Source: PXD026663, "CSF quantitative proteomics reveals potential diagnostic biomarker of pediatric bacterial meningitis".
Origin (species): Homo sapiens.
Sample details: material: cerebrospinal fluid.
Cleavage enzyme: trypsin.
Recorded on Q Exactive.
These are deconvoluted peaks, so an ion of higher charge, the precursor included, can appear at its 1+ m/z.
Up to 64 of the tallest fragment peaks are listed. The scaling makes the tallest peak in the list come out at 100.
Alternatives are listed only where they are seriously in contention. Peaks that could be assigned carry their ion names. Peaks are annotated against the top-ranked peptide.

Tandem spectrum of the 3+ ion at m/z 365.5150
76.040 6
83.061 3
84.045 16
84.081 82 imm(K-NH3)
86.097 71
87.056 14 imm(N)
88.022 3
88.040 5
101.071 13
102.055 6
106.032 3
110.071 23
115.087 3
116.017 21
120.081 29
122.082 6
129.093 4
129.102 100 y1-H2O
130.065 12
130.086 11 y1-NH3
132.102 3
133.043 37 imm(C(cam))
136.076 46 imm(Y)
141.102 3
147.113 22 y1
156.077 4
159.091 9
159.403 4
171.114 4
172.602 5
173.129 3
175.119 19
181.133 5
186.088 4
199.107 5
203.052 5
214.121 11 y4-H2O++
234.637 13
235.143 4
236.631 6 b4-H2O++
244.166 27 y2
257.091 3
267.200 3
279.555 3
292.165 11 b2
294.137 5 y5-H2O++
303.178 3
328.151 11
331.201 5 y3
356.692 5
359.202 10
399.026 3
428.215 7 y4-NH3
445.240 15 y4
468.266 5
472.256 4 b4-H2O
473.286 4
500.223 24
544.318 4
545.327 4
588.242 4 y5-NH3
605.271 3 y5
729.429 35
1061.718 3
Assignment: KYPTC(+57.02)NSPK
Confidence: 99%
Modified residues: carbamidomethylation on C5; Bond coverage: 6 of 8; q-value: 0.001; Protein: Receptor-type tyrosine-protein phosphatase zeta (PTPRZ1, P23471); Protein positions: 52-60; Taxon: Homo sapiens; Neutral mass: 1093.523 Da